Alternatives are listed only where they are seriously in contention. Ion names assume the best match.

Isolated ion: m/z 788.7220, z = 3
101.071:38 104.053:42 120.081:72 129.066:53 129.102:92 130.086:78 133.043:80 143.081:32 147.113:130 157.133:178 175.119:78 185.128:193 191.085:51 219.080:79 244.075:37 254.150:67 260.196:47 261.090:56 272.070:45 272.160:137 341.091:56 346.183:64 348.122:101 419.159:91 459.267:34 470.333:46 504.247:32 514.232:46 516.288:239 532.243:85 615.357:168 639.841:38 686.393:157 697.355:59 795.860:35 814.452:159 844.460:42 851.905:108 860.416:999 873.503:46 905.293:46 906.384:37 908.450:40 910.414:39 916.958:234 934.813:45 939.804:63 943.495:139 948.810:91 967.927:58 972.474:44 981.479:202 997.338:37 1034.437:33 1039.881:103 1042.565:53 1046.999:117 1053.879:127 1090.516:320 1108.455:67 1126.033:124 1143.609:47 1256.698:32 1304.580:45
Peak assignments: 175.12 (y1), 346.18 (y3), 459.27 (y4), 516.29 (y5), 615.36 (y6), 686.39 (y7), 814.45 (y8), 943.50 (y9), 1042.57 (y10), 1143.61 (y11), 1256.70 (y12), 697.36 (y13^2), 860.42 (y16^2), 916.96 (y17^2), 981.48 (y18^2), 1047.00 (y19^2), 1090.52 (y20^2), 1126.03 (y21^2), 185.13 (b2), 272.16 (b3), 532.24 (b5), 1108.46 (b10), 851.91 (y16-NH3^2), 908.45 (y17-NH3^2), 972.47 (y18-H2O^2), 254.15 (b3-H2O), 514.23 (b5-H2O), 1304.58 (b12-H2O), 157.13 (a2), 504.25 (a5), 191.09 (internal SM-CO), 219.08 (internal SM), 261.09 (internal ME), 348.12 (internal SME), 419.16 (internal ASME), 101.07 (imm(Q)), 104.05 (imm(M))
Shortlist: {"IASMEIPNDDITVEQAVGLGNR, carrying a sodium ion in place of a proton (+21.982 Da) at an undetermined site": "90%"}
Protein's organism: Mus musculus; Measured neutral mass: 2363.144 Da

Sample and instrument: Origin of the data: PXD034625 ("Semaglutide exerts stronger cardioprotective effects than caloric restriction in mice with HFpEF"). Material from Mus musculus was analysed. Recorded for this sample: material: blood plasma. Protein digestion was performed with trypsin. Method used for fragmentation: HCD.